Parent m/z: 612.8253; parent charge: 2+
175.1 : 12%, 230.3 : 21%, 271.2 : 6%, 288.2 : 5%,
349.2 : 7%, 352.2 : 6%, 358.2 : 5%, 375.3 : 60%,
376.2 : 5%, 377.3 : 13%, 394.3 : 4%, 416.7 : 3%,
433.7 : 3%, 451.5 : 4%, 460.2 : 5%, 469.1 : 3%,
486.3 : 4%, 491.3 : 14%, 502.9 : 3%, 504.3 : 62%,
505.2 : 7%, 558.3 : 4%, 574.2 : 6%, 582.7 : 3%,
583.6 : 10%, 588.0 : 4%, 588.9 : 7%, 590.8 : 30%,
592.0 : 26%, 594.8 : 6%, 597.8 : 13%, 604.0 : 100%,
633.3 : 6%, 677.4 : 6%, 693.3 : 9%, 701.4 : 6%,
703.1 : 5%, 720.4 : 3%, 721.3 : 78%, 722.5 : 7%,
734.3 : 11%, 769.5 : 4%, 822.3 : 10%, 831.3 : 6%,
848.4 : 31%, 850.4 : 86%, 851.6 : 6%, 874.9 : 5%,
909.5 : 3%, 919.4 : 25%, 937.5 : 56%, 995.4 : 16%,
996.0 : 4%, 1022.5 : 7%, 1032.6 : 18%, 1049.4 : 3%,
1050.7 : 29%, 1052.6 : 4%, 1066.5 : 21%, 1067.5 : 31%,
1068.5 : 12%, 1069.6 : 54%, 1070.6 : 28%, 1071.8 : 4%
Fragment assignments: 175.1: y1, 271.2: y2-NH3, 288.2: y2, 349.2: a1, 358.2: y3-NH3, 375.3: y3, 376.2: y3 iso1, 377.3: b1, 486.3: y4-H2O, 491.3: b2, 504.3: y4, 505.2: y4 iso1, 574.2: b3-H2O, 604.0: prec-H2O^2+, 633.3: y5, 721.3: b4, 722.5: b4 iso1, 734.3: y6, 831.3: y7-NH3, 848.4: y7, 850.4: b5, 909.5: a6, 919.4: b6-H2O, 937.5: b6, 1022.5: a7, 1032.6: b7-H2O, 1050.7: b7
Best hit: (tmt)-FNTEESIR
Probability correct: 0.99
Calculated mass: 1223.6349 Da | Precursor mass error: +0.9 ppm | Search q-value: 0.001 | From protein: Isocitrate dehydrogenase [NADP] (PAPYR_1538, A0ABQ8USP9) | Species: Paratrimastix pyriformis | Termini: one end was not made by the enzyme

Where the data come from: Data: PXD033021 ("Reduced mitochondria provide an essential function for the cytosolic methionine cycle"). Derived from Paratrimastix pyriformis. The digesting enzyme was trypsin. The spectra come from Orbitrap Fusion, and fragmentation was by CID. Low-resolution MS/MS; allow 0.5 m/z on fragment masses.